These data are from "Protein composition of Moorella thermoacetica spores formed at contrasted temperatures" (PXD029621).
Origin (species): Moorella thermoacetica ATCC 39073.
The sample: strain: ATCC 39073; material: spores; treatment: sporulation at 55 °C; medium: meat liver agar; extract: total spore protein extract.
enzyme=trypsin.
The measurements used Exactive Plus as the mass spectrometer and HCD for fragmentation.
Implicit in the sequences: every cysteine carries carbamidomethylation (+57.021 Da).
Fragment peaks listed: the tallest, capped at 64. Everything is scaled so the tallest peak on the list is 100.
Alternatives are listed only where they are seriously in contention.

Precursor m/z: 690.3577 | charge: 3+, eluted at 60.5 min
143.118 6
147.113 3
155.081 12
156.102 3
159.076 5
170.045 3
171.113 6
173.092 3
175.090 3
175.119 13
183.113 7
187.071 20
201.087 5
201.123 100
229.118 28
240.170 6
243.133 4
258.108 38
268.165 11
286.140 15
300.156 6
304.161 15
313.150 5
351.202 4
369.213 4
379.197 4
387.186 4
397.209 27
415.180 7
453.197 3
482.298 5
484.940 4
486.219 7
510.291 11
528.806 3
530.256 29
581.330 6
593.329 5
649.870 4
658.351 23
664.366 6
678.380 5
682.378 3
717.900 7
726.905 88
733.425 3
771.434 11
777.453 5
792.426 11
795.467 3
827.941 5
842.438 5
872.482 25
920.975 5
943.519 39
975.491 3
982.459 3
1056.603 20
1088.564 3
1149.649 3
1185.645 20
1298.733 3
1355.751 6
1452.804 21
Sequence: DLGEAMPGIEIATIKPEER (low); else DLGEAMPGLEIATIKPEER (low)
The I/L forms fit the peaks equally well.
Annotation, assuming the first: 143.12 int. LG-CO | 155.08 int. PG | 159.08 int. GE-CO | 171.11 int. LG | 173.09 int. AT | 175.12 y1 | 187.07 int. GE | 201.09 int. EA | 201.12 a2 | 229.12 b2 | 243.13 int. IE | 258.11 int. GEA | 268.17 int. PGI | 286.14 b3 | 300.16 int. LGE | 304.16 y2 | 387.19 a4 | 397.21 int. PGIE | 415.18 b4 | 486.22 b5 | 510.29 int. PGIEI | 528.81 y9++ | 530.26 y4 | 581.33 int. PGIEIA | 593.33 y10++ | 649.87 y11++ | 658.35 y5 | 678.38 y12++ | 717.90 y13-H2O++ | 726.91 y13++ | 771.43 y6 | 792.43 y14++ | 827.94 y15++ | 872.48 y7 | 920.98 y17++ | 943.52 y8 | 1056.60 y9 | 1185.65 y10 | 1298.73 y11 | 1355.75 y12 | 1452.80 y13